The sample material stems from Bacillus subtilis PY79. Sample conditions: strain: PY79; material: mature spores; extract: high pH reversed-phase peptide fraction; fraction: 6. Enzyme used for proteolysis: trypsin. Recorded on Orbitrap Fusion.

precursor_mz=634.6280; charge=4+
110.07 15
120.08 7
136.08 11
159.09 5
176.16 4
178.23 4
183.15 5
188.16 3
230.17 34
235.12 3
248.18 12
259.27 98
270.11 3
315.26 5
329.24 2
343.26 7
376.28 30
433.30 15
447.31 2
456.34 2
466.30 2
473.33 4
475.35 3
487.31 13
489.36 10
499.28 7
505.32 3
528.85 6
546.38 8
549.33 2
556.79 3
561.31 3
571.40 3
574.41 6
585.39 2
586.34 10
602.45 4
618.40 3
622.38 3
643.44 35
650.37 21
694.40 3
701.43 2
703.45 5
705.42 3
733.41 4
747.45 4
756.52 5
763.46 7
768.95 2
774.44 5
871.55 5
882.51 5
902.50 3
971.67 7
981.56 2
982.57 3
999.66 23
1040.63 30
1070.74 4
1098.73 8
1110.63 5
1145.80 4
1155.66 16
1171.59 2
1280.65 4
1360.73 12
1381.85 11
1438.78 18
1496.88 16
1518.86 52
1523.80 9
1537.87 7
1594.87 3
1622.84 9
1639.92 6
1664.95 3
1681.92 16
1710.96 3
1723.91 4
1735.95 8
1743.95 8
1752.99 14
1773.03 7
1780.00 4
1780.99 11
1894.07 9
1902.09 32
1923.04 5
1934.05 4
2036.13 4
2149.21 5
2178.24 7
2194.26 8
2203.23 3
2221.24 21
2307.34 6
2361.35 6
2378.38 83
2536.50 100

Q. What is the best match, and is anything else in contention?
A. (+229.16)-VSAYLPGFK(+229.16)DQPGDLIK(+229.16) (0.99)

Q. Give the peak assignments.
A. 376.28 (y1), 489.36 (y2), 602.45 (y3), 871.55 (y6), 1773.03 (y12), 329.24 (b1), 487.31 (b3), 650.37 (b4), 763.46 (b5), 768.95 (b10²⁺), 1664.95 (b11), 1934.05 (b14), 982.57 (y7-NH3), 622.38 (a4), 120.08 (immonium F), 136.08 (immonium Y), 230.17 (tag ion)

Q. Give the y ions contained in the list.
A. y1, y2, y3, y6 and y12.

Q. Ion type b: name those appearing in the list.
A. b1, b3, b4, b5, b10, b11 and b14.

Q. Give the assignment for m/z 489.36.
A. The identity of the m/z 489.36 peak is y2: the last 2 residues (IK), charge 1+.